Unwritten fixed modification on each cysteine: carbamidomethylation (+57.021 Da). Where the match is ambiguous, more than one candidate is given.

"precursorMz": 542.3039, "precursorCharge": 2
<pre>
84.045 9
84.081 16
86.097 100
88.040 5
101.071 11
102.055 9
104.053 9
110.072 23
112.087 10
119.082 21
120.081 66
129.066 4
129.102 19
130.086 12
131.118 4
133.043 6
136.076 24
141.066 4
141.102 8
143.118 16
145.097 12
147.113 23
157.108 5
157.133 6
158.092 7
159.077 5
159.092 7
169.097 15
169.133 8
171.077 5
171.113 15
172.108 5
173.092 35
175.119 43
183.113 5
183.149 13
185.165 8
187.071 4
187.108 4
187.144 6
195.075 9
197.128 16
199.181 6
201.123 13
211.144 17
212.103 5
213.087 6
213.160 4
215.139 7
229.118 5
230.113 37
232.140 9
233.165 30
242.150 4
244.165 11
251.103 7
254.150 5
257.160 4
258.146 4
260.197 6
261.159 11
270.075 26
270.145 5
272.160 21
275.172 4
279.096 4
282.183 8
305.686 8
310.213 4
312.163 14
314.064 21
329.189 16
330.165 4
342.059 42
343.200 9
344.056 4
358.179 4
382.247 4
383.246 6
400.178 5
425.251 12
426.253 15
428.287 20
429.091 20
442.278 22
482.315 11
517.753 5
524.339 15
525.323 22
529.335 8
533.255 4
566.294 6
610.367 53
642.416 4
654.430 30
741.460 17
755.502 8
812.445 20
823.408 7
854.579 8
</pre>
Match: TAVAMPALPGR
Probability: 0.99
Molecular formula: C47H82N14O13S
Precursor mass error: +2.4 ppm
Share of listed intensity explained: 33%
Bond coverage: 9 of 10
Protein match: Nematode cuticle collagen N-terminal domain-containing protein (col-122, Q22183)
Neutral mass: 1082.593 Da
Peptide ends: one end was not made by the enzyme
Explained peaks: {"imm. L/I": 86.10, "imm. M": 104.05, "imm. R-NH3": 112.09, "a2": 145.10, "y1-H2O": 157.11, "y1-NH3": 158.09, "b2": 173.09, "y1": 175.12, "y2": 232.14, "int. AVA": 242.15, "a3": 244.17, "b3-H2O": 254.15, "y5++": 257.16, "b3": 272.16, "int. PAL": 282.18, "y6++": 305.69, "y3-NH3": 312.16, "y3": 329.19, "b4": 343.20, "y4-NH3": 425.25, "y4": 442.28, "y6": 610.37, "y8": 812.45}

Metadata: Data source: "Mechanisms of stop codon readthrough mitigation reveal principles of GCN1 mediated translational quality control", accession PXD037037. Species listed for the study: Caenorhabditis elegans and Homo sapiens. Digestion was done with trypsin. Spectra were recorded on Q Exactive HF using HCD fragmentation.